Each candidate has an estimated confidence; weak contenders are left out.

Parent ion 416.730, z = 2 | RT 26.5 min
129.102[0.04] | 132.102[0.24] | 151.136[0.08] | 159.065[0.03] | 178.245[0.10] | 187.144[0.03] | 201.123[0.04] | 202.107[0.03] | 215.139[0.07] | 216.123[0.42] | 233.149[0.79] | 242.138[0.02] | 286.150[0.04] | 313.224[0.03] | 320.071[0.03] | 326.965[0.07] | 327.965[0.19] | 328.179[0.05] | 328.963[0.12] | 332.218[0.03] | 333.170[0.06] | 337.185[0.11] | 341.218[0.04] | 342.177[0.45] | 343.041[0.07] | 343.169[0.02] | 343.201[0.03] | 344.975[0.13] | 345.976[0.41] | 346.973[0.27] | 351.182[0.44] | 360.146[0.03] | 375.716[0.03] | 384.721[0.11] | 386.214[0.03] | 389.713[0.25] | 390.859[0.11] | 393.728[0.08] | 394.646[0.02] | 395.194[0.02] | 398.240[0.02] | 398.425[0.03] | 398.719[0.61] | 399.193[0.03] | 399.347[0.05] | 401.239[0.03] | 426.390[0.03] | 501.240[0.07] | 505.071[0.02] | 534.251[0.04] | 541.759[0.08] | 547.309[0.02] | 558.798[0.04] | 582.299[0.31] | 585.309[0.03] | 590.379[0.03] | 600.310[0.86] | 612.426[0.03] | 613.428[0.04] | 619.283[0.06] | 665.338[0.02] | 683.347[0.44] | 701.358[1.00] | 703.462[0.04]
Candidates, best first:
  ERGASVTL	0.99
Modifications: none; Explained intensity: 54%; Cleavages seen: 5 of 7; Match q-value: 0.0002; Protein match: Tonsoku-like protein (TONSL, Q96HA7); Measured neutral mass: 831.445 Da; Order not fixed by the main ion series: E1-R2, A4-S5
Annotated peaks:
- 701.358: b7
- 600.310: b6
- 233.149: y2
- 342.177: b7-H2O(2+)
- 351.182: b7(2+)
- 683.347: b7-H2O
- 582.299: b6-H2O
- 132.102: y1
- 215.139: y2-H2O
- 501.240: b5
- 201.123: int VT
- 286.150: b2
- 343.201: y7-H2O(2+)
- 401.239: y4-H2O
- 332.218: y3
- 547.309: y6
- 343.169: b3

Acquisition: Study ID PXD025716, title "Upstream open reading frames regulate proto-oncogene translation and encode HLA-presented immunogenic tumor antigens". Source organism: Homo sapiens. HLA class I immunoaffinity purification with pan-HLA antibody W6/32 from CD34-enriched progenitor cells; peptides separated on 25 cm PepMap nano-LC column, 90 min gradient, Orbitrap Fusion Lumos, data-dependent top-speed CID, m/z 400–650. Conditions of this sample: material: CD34-enriched hematopoietic progenitor cells from mobilized blood; clinical group: benign (no hematological malignancy); extract: HLA class I peptides (W6/32 immunoaffinity); method: nano-LC-MS/MS, Orbitrap Fusion Lumos, CID, positive. Sample preparation did not include digestion with a protease. The fragmentation method was CID.